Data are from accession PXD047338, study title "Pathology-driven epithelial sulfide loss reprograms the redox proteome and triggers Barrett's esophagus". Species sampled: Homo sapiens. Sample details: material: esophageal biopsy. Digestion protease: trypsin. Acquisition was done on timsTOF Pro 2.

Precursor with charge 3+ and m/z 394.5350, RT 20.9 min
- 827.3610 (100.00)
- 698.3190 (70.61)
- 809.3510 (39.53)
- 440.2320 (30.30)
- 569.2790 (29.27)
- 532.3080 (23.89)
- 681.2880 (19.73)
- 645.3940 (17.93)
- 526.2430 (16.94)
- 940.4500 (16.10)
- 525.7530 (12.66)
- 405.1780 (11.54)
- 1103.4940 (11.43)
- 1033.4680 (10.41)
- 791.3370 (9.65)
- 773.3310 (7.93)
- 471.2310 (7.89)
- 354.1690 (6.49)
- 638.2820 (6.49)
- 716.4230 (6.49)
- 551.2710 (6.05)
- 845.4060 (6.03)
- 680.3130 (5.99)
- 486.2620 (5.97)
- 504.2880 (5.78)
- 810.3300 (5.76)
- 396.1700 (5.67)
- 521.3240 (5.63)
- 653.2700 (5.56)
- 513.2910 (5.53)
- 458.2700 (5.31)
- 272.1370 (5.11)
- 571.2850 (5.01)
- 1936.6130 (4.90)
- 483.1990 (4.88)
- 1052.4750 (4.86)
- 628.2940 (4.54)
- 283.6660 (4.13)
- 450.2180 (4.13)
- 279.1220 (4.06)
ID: LQLEEEQHR
P(correct): 0.99
Modifications: none
Formula: C49H80N16O18
Precursor error: -0.4 ppm
Backbone bonds with an ion: 5 of 8
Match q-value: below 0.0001
Protein match: Periplakin (PPL, O60437)
Position in protein: 1464-1472
Precursor neutral mass: 1180.583 Da
Order taken from the database: L1-Q2, Q7-R9
Peak labels:
405.1780: y(6)-H2O++
440.2320: y(3)
525.7530: y(8)-H2O++
526.2430: y(8)-NH3++
551.2710: y(4)-H2O
569.2790: y(4)
680.3130: y(5)-H2O
681.2880: y(5)-NH3
698.3190: y(5)
809.3510: y(6)-H2O
810.3300: y(6)-NH3
827.3610: y(6)
940.4500: y(7)